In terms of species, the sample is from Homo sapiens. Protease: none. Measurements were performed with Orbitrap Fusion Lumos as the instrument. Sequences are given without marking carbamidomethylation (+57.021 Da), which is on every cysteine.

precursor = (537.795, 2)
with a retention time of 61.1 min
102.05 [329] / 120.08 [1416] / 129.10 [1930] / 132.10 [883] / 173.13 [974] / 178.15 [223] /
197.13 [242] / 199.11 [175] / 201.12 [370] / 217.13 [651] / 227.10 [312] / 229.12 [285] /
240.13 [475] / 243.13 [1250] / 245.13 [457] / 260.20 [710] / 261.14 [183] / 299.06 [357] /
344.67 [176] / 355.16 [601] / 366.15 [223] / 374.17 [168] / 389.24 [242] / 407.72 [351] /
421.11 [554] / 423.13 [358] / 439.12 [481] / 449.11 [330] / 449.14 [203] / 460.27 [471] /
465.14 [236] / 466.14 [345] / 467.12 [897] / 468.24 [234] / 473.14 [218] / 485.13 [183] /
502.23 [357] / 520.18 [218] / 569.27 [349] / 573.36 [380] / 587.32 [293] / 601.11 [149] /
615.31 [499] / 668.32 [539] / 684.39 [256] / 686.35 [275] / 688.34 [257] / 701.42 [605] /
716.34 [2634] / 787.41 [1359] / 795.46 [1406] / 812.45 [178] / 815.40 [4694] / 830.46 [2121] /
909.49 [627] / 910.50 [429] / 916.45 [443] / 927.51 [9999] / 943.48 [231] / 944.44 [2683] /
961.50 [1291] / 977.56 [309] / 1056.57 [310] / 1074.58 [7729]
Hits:
1. FPEQIAEKL, 0.99
Mods: none
Theoretical neutral mass: 1073.5757 Da
Share of listed intensity explained: 52%
Bond coverage: 8 of 8
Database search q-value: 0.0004
Protein: Leucine-rich repeat-containing protein 42 (LRRC42, Q9Y546)
Protein positions: 110-118
Taxon: Homo sapiens
Fragment assignments:
immonium E 102.05
immonium F 120.08
y1 132.10
internal PE-CO 199.11
a2 217.13
internal PE 227.10
b2 245.13
y2 260.20
internal PEQ 355.16
b3 374.17
y3 389.24
y4 460.27
internal PEQI 468.24
b4 502.23
y5 573.36
a5 587.32
b5 615.31
internal PEQIAE 668.32
y6-NH3 684.39
b6 686.35
y6 701.42
y7-H2O 812.45
y7 830.46
y8 927.51
b8 943.48
p 1074.58
Probable second peptide in the scan: RPEEGFVEL (2+), giving y2 261.14, b5 569.27, b6 716.34, b7 815.40, b8 944.44